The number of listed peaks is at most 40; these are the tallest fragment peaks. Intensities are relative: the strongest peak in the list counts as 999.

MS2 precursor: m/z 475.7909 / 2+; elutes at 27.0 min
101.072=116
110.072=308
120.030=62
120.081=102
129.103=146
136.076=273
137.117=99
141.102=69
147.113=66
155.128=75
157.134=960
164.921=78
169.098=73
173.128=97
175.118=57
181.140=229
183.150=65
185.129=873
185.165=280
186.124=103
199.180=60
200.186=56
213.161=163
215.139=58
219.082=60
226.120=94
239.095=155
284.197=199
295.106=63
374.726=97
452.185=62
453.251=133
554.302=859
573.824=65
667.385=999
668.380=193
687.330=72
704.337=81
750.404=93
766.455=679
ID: ALVITNSAR[Label:13C(6)]
Probability: 99%
PTMs: a heavy SILAC label on R9 | Monoisotopic mass: 949.5652 Da | Precursor error: +2.1 ppm | Bonds covered: 5 of 8 | Source protein: Multidrug resistance-associated protein 1 (ABCC1, P33527) | Taxon: Homo sapiens | Neutral mass: 949.567 Da | Stretches of unproven order: A1-L2, N6-A8
Annotation:
y1+ 181.140
y4+ 453.251
y5+ 554.302
y6+ 667.385
y7+ 766.455
b2+ 185.129
b3+ 284.197
y7-H2O++ 374.726
a2+ 157.134
internal-LV-CO 185.165
internal-LV 213.161
internal-IT 215.139

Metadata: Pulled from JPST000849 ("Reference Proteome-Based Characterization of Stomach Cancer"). The sample material stems from Homo sapiens. Gastric cancer cell lysates mixed with a heavy SILAC-labelled reference proteome, digested, peptides fractionated, and fractions analysed by LC-MS/MS on a Q Exactive. Sample details: strain: SNU-16; material: cells; health: stomach cancer; fraction: fraction 6. The digest was prepared with trypsin. The fragmentation method was HCD, and the measurements were made on Q Exactive.